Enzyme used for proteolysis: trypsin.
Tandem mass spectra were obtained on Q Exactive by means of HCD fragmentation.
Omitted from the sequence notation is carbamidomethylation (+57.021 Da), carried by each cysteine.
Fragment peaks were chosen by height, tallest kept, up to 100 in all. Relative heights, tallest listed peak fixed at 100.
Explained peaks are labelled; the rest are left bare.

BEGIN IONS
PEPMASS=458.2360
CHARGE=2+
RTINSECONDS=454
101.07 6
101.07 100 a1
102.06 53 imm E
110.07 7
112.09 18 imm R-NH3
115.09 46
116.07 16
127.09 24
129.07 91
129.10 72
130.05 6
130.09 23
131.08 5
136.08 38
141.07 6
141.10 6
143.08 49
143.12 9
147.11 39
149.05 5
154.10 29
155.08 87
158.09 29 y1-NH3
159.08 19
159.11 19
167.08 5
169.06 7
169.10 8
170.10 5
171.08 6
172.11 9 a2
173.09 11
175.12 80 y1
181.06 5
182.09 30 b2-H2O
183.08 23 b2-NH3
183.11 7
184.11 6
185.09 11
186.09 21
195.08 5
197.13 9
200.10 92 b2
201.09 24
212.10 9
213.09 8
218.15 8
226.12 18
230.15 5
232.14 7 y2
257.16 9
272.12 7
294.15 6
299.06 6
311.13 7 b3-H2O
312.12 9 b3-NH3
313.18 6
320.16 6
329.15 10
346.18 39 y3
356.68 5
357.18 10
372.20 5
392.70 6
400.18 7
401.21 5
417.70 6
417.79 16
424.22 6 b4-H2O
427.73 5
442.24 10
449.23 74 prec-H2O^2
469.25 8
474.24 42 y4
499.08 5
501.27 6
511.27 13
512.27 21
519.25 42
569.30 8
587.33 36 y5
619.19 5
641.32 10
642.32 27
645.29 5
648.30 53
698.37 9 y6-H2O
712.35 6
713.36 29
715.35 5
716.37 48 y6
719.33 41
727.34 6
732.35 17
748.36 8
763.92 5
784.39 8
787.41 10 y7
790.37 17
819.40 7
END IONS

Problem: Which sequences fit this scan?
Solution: QAELQNGR [99%]

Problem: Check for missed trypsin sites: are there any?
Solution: No, none.

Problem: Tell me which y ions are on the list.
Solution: y1, y2, y3, y4, y5, y6 and y7.